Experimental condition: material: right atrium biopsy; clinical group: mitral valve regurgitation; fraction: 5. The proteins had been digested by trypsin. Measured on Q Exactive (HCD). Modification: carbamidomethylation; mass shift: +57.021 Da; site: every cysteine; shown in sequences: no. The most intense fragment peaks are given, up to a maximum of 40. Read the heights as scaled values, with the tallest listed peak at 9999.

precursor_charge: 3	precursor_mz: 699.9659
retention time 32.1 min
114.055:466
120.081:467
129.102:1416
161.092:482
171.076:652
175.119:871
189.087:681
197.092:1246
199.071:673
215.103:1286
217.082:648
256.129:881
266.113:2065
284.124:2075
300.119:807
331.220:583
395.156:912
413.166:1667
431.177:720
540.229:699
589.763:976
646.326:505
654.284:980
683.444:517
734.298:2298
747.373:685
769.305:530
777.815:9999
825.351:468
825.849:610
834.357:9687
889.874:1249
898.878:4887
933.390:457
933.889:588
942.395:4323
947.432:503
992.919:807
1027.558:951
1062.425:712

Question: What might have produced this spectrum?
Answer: (+42.01)-ATSELSCEVSEENCERR (confidence 99%)

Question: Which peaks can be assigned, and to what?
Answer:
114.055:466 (b1)
120.081:467 (?)
129.102:1416 (?)
161.092:482 (int. TS-CO)
171.076:652 (int. TS-H2O)
175.119:871 (y1)
189.087:681 (int. TS)
197.092:1246 (b2-H2O)
199.071:673 (int. SE-H2O)
215.103:1286 (b2)
217.082:648 (int. SE)
256.129:881 (?)
266.113:2065 (?)
284.124:2075 (b3-H2O)
300.119:807 (?)
331.220:583 (y2)
395.156:912 (?)
413.166:1667 (b4-H2O)
431.177:720 (b4)
540.229:699 (y8 2+)
589.763:976 (y9 2+)
646.326:505 (?)
654.284:980 (y10 2+)
683.444:517 (?)
734.298:2298 (y11 2+)
747.373:685 (?)
769.305:530 (y12-NH3 2+)
777.815:9999 (y12 2+)
825.351:468 (y13-H2O 2+)
825.849:610 (y13-NH3 2+)
834.357:9687 (y13 2+)
889.874:1249 (y14-H2O 2+)
898.878:4887 (y14 2+)
933.390:457 (y15-H2O 2+)
933.889:588 (y15-NH3 2+)
942.395:4323 (y15 2+)
947.432:503 (?)
992.919:807 (y16 2+)
1027.558:951 (?)
1062.425:712 (y8-NH3)

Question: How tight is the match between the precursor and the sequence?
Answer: Theory gives m/z 699.9652; the error is then +0.9 ppm.